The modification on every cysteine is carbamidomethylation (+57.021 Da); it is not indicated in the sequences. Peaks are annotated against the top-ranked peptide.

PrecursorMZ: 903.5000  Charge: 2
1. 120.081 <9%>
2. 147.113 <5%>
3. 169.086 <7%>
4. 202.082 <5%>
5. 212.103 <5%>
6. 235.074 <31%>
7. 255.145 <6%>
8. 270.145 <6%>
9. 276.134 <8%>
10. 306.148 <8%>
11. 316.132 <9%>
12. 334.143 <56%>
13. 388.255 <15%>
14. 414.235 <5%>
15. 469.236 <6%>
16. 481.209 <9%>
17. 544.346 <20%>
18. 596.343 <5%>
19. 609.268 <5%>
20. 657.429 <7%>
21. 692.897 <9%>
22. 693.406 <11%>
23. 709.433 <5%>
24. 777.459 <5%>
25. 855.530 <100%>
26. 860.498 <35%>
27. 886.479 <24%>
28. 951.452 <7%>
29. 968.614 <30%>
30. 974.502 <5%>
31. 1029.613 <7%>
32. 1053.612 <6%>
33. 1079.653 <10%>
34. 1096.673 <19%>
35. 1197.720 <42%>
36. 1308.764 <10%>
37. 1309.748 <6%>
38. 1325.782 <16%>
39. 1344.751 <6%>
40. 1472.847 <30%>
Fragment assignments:
| m/z | ion |
|---|---|
| 147.113 | y1+ |
| 388.255 | y4+ |
| 544.346 | y6+ |
| 657.429 | y7+ |
| 855.530 | y9+ |
| 968.614 | y10+ |
| 1096.673 | y11+ |
| 1197.720 | y12+ |
| 1325.782 | y13+ |
| 1472.847 | y14+ |
| 235.074 | b2+ |
| 334.143 | b3+ |
| 481.209 | b4+ |
| 609.268 | b5+ |
| 951.452 | b8+ |
| 1079.653 | y11-NH3+ |
| 777.459 | y15-H2O++ |
| 270.145 | b3-CH4SO+ |
| 316.132 | b3-H2O+ |
| 306.148 | a3+ |
| 276.134 | int. FQ |
| 120.081 | immonium F |
Ranking: {"M(ox)SVFQTQLPTLGVGALK": "99%"}
Molecular formula: C81H136N20O24S | Monoisotopic mass: 1804.9757 Da | Precursor mass error: +5.4 ppm | Intensity explained: 73% | Organism: Homo sapiens

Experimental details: Sample: Homo sapiens. Sample details: run type: fraction series; strain: HEK293; material: cells; fraction: 19. The protein sample was treated with trypsin for digestion. Note that fragmentation was by HCD.